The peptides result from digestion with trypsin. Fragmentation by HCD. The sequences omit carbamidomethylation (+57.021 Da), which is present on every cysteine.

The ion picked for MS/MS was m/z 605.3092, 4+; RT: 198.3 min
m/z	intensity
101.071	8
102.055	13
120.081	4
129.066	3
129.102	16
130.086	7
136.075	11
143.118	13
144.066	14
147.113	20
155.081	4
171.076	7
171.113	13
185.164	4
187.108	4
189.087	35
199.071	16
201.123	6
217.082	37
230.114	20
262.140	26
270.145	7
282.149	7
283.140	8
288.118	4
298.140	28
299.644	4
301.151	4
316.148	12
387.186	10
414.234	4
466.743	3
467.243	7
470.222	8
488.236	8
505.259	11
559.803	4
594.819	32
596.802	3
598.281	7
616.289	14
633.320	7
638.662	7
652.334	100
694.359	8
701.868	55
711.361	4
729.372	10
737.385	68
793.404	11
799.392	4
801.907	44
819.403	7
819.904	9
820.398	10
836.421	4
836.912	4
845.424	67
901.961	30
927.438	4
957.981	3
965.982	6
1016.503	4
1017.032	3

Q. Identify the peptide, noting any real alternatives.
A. DTVATQLSEAVDATRGAVQSGVDK
Match confidence: firm, 99%

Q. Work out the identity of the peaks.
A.
101.071 → immonium Q
102.055 → immonium E
129.066 → internal-GA
129.102 → y1-H2O
130.086 → y1-NH3
143.118 → internal-VA-CO
147.113 → y1
171.113 → internal-VA
189.087 → a2
199.071 → b2-H2O
201.123 → internal-TV
217.082 → b2
230.114 → internal-TQ
262.140 → y2
283.140 → internal-ATQ-H2O
288.118 → internal-SEA
298.140 → b3-H2O
301.151 → internal-ATQ
316.148 → b3
387.186 → b4
414.234 → internal-ATQL
470.222 → b5-H2O
488.236 → b5
505.259 → y5
594.819 → y12^2
598.281 → b6-H2O
616.289 → b6
633.320 → y6
652.334 → y13^2
701.868 → y14^2
711.361 → b7-H2O
729.372 → b7
737.385 → y15^2
793.404 → y16-NH3^2
799.392 → b8-NH3
801.907 → y16^2
836.421 → y17-H2O^2
836.912 → y17-NH3^2
845.424 → y17^2
901.961 → y18^2
927.438 → b9-H2O

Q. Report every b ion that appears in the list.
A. b2, b3, b4, b5, b6 and b7.